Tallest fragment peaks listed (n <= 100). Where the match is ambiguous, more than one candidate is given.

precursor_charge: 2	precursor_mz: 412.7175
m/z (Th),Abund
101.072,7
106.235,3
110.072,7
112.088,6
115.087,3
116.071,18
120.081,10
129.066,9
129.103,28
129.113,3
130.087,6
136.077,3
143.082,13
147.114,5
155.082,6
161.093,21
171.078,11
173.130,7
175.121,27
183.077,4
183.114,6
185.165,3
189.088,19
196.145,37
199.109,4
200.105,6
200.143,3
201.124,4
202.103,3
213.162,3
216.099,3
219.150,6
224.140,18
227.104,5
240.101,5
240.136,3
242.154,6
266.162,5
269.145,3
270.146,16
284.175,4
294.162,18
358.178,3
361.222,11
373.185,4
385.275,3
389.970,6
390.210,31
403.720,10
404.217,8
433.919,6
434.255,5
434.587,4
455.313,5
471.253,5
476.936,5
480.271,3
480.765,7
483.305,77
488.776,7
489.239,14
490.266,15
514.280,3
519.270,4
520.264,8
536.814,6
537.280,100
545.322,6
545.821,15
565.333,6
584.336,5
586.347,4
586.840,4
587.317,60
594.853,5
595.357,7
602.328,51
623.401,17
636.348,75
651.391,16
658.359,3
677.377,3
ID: STVFSQR
Match confidence: probable, 90%
Modifications: none
Calculated monoisotopic mass: 823.4188 Da
Precursor error: +2.0 ppm
Bond coverage: 4 of 6
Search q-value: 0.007
Protein match: Transcriptional regulator, contains XRE-family HTH domain (SAMN02745219_03010, A0A1M6KZK6)
Protein positions: 5-11
Labelled peaks: 175.121 -> y1 +R, 390.210 -> y3 +SQ, 537.280 -> y4 +F, 269.145 -> y4 2+, 636.348 -> y5 +V, 189.088 -> b2 +ST, 373.185 -> y3-NH3, 519.270 -> y4-H2O, 171.078 -> b2-H2O, 270.146 -> b3-H2O, 161.093 -> a2, 101.072 -> imm(Q), 112.088 -> imm(R-NH3), 120.081 -> imm(F), 129.113 -> imm(R)

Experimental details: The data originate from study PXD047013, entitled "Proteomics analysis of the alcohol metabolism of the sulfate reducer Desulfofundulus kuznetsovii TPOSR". The sample was obtained from Desulfofundulus sp. TPOSR. Experimental condition: strain: TPOSR (DSM 110707); genome: GCF_011393055.1; material: cells; treatment: lactate (20 mM) as electron donor; time: mid-exponential phase. Protein cleavage by trypsin. Tandem mass spectra were obtained on Orbitrap Exploris 480 by means of HCD fragmentation.